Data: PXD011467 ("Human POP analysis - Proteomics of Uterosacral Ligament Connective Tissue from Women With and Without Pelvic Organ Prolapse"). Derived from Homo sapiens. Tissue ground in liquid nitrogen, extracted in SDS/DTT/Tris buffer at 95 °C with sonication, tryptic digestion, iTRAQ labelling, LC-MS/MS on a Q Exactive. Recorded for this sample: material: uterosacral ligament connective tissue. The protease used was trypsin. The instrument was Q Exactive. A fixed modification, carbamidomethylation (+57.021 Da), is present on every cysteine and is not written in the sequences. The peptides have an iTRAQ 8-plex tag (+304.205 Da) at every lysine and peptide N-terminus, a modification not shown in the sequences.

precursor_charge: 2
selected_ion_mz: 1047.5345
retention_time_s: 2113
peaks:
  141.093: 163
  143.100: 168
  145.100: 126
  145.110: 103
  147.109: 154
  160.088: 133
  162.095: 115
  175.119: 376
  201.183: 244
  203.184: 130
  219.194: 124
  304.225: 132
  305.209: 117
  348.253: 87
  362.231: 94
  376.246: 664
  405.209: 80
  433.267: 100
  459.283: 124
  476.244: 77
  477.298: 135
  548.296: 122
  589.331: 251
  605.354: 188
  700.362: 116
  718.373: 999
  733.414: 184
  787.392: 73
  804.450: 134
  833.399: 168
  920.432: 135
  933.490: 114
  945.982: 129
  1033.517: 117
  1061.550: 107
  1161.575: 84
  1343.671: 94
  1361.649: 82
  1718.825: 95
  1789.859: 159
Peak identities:
175.119  y1 +R
405.209  y3 +TE
476.244  y4 +A
589.331  y5 +L
718.373  y6 +E
833.399  y7 +N[+0.9840]
920.432  y8 +S
1033.517  y9 +L
1161.575  y10 +Q
1361.649  y12 +AE
1718.825  y15 +TQQ
376.246  b1 +A
477.298  b2 +T
605.354  b3 +Q
733.414  b4 +Q
804.450  b5 +A
933.490  b6 +E
1061.550  b7 +Q
700.362  y6-H2O
459.283  b2-H2O
348.253  a1
Assignment: ATQQAEQLSN[+0.9840]ELATER
Confidence: 99%
Precursor mass error: +0.0 ppm
Share of listed intensity explained: 64%
Cleavages seen: 14 of 15
Protein's organism: Homo sapiens
Measured neutral mass: 2093.054 Da
Stretches of unproven order: T14-E15